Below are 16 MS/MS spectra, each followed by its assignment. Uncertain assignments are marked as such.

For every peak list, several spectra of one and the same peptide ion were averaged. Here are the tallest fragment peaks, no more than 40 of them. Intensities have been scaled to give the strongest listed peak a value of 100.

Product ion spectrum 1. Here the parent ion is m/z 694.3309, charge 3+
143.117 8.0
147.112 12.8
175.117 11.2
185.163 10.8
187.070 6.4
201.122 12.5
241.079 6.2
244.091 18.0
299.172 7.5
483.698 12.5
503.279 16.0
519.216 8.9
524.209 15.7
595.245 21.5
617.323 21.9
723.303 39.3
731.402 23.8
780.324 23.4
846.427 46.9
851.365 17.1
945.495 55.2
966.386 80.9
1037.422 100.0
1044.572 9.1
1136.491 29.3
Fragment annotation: 147.112 -> y1 +K; 503.279 -> y4 +NEL; 731.402 -> y6 +LN(+0.98); 846.427 -> y7 +D; 945.495 -> y8 +V; 524.209 -> b4; 595.245 -> b5 +A; 723.303 -> b6 +Q; 780.324 -> b7 +G; 851.365 -> b8 +A; 966.386 -> b9 +D; 483.698 -> b9^2+; 1037.422 -> b10 +A; 519.216 -> b10^2+; 1136.491 -> b11 +V; 241.079 -> b2-H2O; 187.070 -> internal AD; 244.091 -> internal NE
Leading candidate: (+42.01)-SEQHAQGADAVVDLN(+0.98)NELK 90%; (+42.01)-SEQHAQGADAVVDLNN(+0.98)ELK 5%

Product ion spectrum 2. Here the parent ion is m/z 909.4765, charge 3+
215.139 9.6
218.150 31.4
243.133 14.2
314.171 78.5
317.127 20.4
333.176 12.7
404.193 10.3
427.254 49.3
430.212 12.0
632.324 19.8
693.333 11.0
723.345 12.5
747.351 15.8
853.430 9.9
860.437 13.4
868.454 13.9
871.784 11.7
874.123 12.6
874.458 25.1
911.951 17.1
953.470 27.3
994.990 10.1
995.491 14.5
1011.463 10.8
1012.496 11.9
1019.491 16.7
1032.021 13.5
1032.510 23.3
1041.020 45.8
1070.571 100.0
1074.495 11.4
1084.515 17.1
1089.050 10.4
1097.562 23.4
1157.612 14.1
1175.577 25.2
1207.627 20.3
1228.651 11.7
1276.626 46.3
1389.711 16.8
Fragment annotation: 1157.612 -> y11; 1228.651 -> y12 +A; 1074.495 -> b9; 693.333 -> b12^2+ +PTL; 1012.496 -> y9-NH3; 1276.626 -> y24-H2O^2+
Leading candidate: RKGN(+0.98)GYYYAPTLLAGALQDDAIVQK 60%

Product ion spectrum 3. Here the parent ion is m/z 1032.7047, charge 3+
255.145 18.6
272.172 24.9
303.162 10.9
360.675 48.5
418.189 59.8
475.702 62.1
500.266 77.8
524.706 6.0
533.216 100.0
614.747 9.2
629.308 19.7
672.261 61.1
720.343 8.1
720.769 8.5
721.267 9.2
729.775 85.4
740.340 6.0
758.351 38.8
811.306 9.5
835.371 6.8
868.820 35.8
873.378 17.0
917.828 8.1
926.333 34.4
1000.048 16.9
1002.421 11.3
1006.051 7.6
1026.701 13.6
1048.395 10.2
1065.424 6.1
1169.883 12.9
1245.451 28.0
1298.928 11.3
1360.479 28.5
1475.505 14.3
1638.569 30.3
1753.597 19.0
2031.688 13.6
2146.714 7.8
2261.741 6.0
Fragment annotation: 272.172 -> y2 +PR; 500.266 -> y4 +PM; 629.308 -> y5 +E; 758.351 -> y6 +E; 873.378 -> y7 +D; 1002.421 -> y8 +E; 1245.451 -> y9 +Y(+79.97); 1360.479 -> y10 +D; 1475.505 -> y11 +D; 1638.569 -> y12 +Y; 1753.597 -> y13 +D; 2031.688 -> y15 +YD; 2146.714 -> y16 +D; 2261.741 -> y17 +D; 303.162 -> b4^2+; 720.343 -> b5 +D; 360.675 -> b5^2+; 835.371 -> b6 +D; 418.189 -> b6^2+; 475.702 -> b7^2+ +D; 1065.424 -> b8 +D; 533.216 -> b8^2+; 614.747 -> b9^2+ +Y; 672.261 -> b10^2+ +D; 729.775 -> b11^2+ +D; 811.306 -> b12^2+ +Y; 868.820 -> b13^2+ +D; 926.333 -> b14^2+ +D; 1169.883 -> b17^2+ +Y(+79.97)ED; 1298.928 -> b19^2+ +EE; 255.145 -> y2-NH3; 740.340 -> y6-H2O; 1048.395 -> b8-NH3; 524.706 -> b8-NH3^2+; 720.769 -> b11-H2O^2+; 721.267 -> b11-NH3^2+; 917.828 -> b14-NH3^2+; 1000.048 -> prec-H3PO4^3+; 1026.701 -> prec-H2O^3+
Leading candidate: RRYEDDDDYDDYDDY(+79.97)EDEEPMPR 99%

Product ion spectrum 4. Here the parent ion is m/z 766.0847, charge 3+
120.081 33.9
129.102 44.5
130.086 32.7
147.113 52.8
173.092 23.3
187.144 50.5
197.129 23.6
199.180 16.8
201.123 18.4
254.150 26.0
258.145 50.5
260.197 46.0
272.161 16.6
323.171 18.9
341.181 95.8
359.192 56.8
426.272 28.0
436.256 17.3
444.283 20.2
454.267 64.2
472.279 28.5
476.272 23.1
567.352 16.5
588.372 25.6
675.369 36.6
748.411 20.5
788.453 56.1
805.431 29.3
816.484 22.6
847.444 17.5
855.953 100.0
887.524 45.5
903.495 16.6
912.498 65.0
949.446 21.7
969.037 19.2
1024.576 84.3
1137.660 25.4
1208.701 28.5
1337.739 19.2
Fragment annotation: 147.113 -> y1 +K; 260.197 -> y2 +I; 476.272 -> y4 +SE; 675.369 -> y6 +AQ; 788.453 -> y7 +L; 887.524 -> y8 +V; 1024.576 -> y9 +H; 1137.660 -> y10 +I; 1208.701 -> y11 +A; 1337.739 -> y12 +E; 748.411 -> y14^2+ +SA; 258.145 -> b3 +SGL; 359.192 -> b4 +T; 472.279 -> b5 +L; 129.102 -> y1-H2O; 130.086 -> y1-NH3; 847.444 -> y16-H2O^2+; 341.181 -> b4-H2O; 454.267 -> b5-H2O; 567.352 -> b6-H2O; 444.283 -> a5; 254.150 -> internal GLT-H2O; 272.161 -> internal GLT
Leading candidate: SGLTLLTN(+0.98)SAEAIHVLAQSEIK 99%

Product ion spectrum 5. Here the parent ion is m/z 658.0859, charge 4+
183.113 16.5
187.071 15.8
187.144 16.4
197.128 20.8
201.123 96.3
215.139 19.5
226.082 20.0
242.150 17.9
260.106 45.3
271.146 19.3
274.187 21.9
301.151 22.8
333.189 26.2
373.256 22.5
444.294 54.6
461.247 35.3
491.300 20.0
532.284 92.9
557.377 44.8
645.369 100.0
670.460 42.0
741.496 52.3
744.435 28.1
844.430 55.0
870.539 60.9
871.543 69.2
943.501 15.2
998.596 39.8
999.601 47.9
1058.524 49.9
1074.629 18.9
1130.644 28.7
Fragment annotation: 333.189 -> y3 +ASR; 461.247 -> y4 +Q; 532.284 -> y5 +A; 645.369 -> y6 +I; 744.435 -> y7 +V; 844.430 -> b7; 943.501 -> b8 +V; 1058.524 -> b9 +D
Leading candidate: RLASTEWVDIVNEENEVIAQASR 90%

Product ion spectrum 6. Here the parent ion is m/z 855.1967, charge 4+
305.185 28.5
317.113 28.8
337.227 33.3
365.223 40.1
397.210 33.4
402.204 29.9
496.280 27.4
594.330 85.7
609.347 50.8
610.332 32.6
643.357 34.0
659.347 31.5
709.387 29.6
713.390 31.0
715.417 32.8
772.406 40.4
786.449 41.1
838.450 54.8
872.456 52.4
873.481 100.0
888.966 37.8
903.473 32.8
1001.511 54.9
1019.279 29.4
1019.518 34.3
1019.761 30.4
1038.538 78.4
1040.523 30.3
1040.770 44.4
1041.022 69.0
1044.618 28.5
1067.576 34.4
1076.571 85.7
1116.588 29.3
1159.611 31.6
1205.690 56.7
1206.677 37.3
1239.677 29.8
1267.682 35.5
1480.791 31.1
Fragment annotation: 715.417 -> y6; 786.449 -> y7 +A; 873.481 -> y8 +S; 888.966 -> b15^2+; 1038.538 -> b18^2+ +LAD; 1159.611 -> b20^2+ +LE; 838.450 -> b7-NH3
Leading candidate: RKVQLDN(+0.98)QPVDFTSFLADLENLSALQAQQK 60%

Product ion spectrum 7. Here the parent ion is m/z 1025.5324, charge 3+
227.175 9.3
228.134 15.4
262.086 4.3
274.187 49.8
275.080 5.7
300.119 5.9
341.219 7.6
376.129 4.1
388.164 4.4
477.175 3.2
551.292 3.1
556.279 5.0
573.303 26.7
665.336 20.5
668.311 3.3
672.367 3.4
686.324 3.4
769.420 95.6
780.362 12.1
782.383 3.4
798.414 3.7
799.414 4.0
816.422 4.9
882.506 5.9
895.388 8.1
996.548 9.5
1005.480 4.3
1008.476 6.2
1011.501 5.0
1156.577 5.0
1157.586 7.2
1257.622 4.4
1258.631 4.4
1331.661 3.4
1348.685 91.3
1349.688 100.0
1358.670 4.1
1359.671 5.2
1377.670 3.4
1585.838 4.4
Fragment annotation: 274.187 -> y2 +VR; 573.303 -> y5 +PSD; 672.367 -> y6 +V; 769.420 -> y7 +P; 882.506 -> y8 +I; 996.548 -> y9 +N; 1156.577 -> y10 +C(+57.02); 1257.622 -> y11 +T; 1358.670 -> y12 +T; 300.119 -> internal PSD; 376.129 -> internal TC(+57.02)N; 388.164 -> internal C(+57.02)NI; 477.175 -> internal TTC(+57.02)N; 1258.631 -> y11 isotope; 1359.671 -> y12 isotope
Leading candidate: SLYEADLVDEAKRLLTTC(+57.02)NIPVPSDVR 90%

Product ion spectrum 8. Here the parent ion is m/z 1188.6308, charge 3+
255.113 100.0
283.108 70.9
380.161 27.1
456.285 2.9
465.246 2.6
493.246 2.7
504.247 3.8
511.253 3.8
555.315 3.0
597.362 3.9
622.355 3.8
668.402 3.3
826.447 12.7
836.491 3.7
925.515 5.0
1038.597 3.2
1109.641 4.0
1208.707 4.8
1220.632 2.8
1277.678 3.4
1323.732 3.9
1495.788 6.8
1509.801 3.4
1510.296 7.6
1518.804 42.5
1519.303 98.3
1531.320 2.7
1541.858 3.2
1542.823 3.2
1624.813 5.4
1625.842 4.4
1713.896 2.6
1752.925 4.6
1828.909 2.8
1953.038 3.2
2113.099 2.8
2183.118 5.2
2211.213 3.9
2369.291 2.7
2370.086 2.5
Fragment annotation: 504.247 -> y4; 1277.678 -> y11; 1624.813 -> y14-H2O; 1625.842 -> y14-NH3; 2369.291 -> b25-NH3
Leading candidate: RVAVIGGGN(+0.98)SGVEAAIDLAGIVEHVTLLEFAPEMK 60%

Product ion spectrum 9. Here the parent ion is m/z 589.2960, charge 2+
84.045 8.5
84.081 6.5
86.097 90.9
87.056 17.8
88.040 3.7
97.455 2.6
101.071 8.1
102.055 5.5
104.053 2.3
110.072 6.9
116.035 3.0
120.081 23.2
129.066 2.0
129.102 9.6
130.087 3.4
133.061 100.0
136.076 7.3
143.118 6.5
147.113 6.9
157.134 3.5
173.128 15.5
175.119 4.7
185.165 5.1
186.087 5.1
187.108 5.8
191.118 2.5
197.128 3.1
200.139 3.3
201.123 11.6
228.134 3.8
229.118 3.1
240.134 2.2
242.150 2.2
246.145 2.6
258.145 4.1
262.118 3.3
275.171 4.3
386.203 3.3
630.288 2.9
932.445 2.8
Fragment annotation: 133.061 -> y1 +N; 246.145 -> y2 +I; 201.123 -> b2 +SL; 258.145 -> b3 +G; 386.203 -> b4 +Q; 932.445 -> b9; 116.035 -> y1-NH3; 228.134 -> y2-H2O; 229.118 -> y2-NH3; 240.134 -> b3-H2O; 630.288 -> b6-NH3; 173.128 -> a2; 186.087 -> internal GQ; 262.118 -> internal FN; 84.045 -> imm(Q-NH3); 86.097 -> imm(L/I); 87.056 -> imm(N); 88.040 -> imm(D); 101.071 -> imm(Q); 120.081 -> imm(F)
Leading candidate: SLGQFNLDGIN 99%

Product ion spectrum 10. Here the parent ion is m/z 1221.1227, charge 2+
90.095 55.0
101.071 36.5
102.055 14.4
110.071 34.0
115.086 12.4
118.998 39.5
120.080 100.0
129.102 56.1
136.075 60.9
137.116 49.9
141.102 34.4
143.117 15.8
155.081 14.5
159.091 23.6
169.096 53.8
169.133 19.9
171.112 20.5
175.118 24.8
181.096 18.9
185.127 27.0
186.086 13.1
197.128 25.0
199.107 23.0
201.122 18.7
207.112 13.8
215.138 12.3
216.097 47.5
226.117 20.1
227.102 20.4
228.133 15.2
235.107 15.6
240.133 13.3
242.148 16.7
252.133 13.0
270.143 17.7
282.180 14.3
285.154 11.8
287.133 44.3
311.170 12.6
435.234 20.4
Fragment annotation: 175.118 -> y1 +R; 435.234 -> y3 +PY; 216.097 -> b2 +SQ; 287.133 -> b3 +A; 101.071 -> imm(Q); 102.055 -> imm(E); 136.075 -> imm(Y)
Leading candidate: SQAYLGVLVDDLCTLGTKEPYR 60%

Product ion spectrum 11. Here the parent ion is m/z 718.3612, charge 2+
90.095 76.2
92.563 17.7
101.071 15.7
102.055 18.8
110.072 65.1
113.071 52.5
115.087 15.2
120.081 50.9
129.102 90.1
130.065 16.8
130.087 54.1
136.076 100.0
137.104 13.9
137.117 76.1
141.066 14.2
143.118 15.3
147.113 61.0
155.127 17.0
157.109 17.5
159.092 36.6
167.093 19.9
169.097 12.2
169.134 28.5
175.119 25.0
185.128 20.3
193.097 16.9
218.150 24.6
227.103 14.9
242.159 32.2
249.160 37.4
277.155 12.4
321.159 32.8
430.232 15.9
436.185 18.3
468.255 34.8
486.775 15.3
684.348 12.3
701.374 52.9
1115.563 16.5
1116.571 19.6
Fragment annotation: 147.113 -> y1 +K; 218.150 -> y2 +A; 321.159 -> y3 +C; 436.185 -> y4 +D; 701.374 -> b6; 1115.563 -> b9 +WLD; 129.102 -> y1-H2O; 130.087 -> y1-NH3; 684.348 -> b6-NH3; 120.081 -> imm(F); 159.092 -> imm(W); 1116.571 -> b9 isotope
Leading candidate: RPFKGDWLDCAK 90%

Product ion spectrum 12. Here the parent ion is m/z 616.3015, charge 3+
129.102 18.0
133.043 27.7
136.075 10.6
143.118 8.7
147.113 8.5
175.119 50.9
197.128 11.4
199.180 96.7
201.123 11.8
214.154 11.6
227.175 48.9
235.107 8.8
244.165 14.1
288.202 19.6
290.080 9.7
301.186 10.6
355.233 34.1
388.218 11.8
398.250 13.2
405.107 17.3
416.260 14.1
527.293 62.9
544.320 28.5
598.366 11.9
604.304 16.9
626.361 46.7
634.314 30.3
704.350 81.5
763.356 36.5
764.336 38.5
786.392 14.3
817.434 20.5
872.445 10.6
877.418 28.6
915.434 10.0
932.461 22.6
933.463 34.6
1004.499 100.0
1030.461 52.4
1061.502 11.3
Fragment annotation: 175.119 -> y1 +R; 288.202 -> y2 +I; 416.260 -> y3 +Q; 544.320 -> y4 +Q; 704.350 -> y5 +C(+57.02); 817.434 -> y6 +I; 932.461 -> y7 +D; 1061.502 -> y8 +E; 398.250 -> b3 +RQL; 527.293 -> b4 +E; 626.361 -> b5 +V; 786.392 -> b6 +C(+57.02); 915.434 -> b7 +E; 1030.461 -> b8 +D; 598.366 -> a5; 290.080 -> internal C(+57.02)E; 405.107 -> internal C(+57.02)ED; 133.043 -> imm(C(cam))
Leading candidate: RQLEVC(+57.02)EDIC(+57.02)QQIR 99%

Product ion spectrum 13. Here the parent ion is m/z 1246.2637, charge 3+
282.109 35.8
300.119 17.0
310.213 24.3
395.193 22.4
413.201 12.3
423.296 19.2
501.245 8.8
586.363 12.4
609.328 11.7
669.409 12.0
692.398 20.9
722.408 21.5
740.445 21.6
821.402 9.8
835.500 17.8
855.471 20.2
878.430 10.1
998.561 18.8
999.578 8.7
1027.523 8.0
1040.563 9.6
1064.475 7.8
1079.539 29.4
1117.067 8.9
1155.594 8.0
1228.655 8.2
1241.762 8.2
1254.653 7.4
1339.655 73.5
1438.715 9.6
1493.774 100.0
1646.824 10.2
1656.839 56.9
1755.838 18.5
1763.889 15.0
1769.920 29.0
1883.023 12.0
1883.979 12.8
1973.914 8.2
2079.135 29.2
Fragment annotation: 1079.539 -> y10; 1339.655 -> y12 +PY; 1438.715 -> y13 +V; 1763.889 -> y16 +PVE; 1973.914 -> b19; 501.245 -> b6-H2O
Leading candidate: SIGGGFIVDEEHFGQQNSAPVEVPYPYSSAADLQK 60%

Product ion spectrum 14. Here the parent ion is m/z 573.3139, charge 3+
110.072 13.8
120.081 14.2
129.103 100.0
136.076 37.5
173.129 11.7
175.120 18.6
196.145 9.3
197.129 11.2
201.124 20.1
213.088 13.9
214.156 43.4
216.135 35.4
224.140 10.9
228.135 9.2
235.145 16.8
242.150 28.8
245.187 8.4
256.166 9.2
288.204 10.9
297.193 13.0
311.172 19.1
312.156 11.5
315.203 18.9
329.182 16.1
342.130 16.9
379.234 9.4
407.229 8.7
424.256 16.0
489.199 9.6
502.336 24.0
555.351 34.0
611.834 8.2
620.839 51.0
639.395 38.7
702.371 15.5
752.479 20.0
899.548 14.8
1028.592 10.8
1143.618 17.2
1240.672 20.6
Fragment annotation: 175.120 -> y1 +R; 288.204 -> y2 +I; 502.336 -> y4 +TI; 639.395 -> y5 +H; 752.479 -> y6 +L; 899.548 -> y7 +F; 1028.592 -> y8 +E; 1143.618 -> y9 +D; 1240.672 -> y10 +P; 620.839 -> y10^2+; 702.371 -> y11^2+ +Y; 216.135 -> b2 +SK; 315.203 -> b3 +V; 611.834 -> y10-H2O^2+; 297.193 -> b3-H2O; 213.088 -> internal PD; 342.130 -> internal PDE; 489.199 -> internal PDEF; 110.072 -> imm(H); 120.081 -> imm(F); 136.076 -> imm(Y)
Leading candidate: SKVYPDEFLHTIIR 99%

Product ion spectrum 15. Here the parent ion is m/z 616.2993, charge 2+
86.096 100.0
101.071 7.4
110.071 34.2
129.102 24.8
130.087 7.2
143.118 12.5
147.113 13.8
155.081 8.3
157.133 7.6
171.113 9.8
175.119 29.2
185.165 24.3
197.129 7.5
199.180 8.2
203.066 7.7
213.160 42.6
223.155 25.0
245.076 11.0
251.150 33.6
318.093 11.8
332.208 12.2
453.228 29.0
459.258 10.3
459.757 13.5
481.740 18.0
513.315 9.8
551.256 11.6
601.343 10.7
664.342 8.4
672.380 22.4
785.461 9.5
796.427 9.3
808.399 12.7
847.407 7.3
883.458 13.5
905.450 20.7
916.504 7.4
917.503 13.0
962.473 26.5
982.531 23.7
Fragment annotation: 175.119 -> y1 +R; 601.343 -> y5; 672.380 -> y6 +A; 785.461 -> y7 +L; 203.066 -> b2 +SD; 318.093 -> b3 +D; 86.096 -> imm(L/I); 101.071 -> imm(Q)
Leading candidate: SDDELANLAQR 99%

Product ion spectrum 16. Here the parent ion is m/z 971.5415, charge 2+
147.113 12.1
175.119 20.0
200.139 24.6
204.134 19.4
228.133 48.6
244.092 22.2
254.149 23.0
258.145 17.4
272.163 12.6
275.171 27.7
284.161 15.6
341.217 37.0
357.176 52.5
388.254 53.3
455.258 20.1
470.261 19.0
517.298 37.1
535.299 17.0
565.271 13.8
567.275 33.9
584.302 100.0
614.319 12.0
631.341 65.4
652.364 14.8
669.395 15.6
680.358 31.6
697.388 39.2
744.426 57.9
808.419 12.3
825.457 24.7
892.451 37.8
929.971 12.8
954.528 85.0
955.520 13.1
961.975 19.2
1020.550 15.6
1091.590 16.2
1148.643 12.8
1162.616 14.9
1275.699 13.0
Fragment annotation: 147.113 -> y1 +K; 535.299 -> y5; 1091.590 -> y10; 1162.616 -> y11 +A; 1275.699 -> y12 +L; 284.161 -> b3 +SPV; 1020.550 -> b11-NH3; 744.426 -> b15-NH3^2+
Leading candidate: SPVIAQALAGEEIKPGPHK 90%

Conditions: The origin of the sample is Escherichia coli. Fragmentation mode: HCD.